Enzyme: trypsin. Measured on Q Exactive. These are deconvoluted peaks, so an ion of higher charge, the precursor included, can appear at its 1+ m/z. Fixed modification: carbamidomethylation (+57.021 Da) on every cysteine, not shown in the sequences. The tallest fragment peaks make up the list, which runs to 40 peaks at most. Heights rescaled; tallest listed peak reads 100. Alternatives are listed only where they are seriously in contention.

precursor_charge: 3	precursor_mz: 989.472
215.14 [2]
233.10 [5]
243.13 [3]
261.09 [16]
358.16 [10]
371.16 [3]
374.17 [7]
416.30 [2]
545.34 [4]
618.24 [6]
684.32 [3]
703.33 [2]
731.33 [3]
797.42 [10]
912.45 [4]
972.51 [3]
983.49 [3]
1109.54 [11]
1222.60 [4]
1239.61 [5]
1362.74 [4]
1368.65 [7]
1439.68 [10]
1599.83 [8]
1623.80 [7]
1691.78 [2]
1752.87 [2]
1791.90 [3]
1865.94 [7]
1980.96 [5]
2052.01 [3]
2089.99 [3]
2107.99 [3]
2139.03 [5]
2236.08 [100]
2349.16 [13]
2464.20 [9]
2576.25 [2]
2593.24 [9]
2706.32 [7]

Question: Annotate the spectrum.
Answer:
y3 416.30
y4 545.34
y6 797.42
y7 912.45
y8 983.49
y10 1239.61
y11 1368.65
y12 1439.68
y14 1623.80
y15 1752.87
y16 1865.94
y17 1980.96
y18 2052.01
y19 2139.03
y20 2236.08
y21 2349.16
y22 2464.20
y23 2593.24
y24 2706.32
b2 261.09
b3 374.17
b5 618.24
b6 731.33
y10-NH3 1222.60
y20-H2O^2 1109.54
y23-NH3 2576.25
a2 233.10
a6 703.33
internal-EL-CO 215.14
internal-EL 243.13
internal-LED 358.16
internal-PSAD 371.16

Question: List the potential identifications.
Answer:
1. MELEDLPSADLEALAEQQADHDELRK (0.99)

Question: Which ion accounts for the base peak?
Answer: The peak at m/z 2236.08 belongs to y20, i.e. the last 20 residues (PSADLEALAEQQADHDELRK), charge 1+.

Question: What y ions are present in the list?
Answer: y3, y4, y6, y7, y8, y10, y11, y12, y14, y15, y16, y17, y18, y19, y20, y21, y22, y23 and y24.

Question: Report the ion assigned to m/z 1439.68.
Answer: The ion y12 accounts for m/z 1439.68: the last 12 residues (AEQQADHDELRK), charge 1+.

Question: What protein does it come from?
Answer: Microtubule-actin cross-linking factor 1 (NEMVEDRAFT_v1g189121, A7SF35), residues 194 to 219.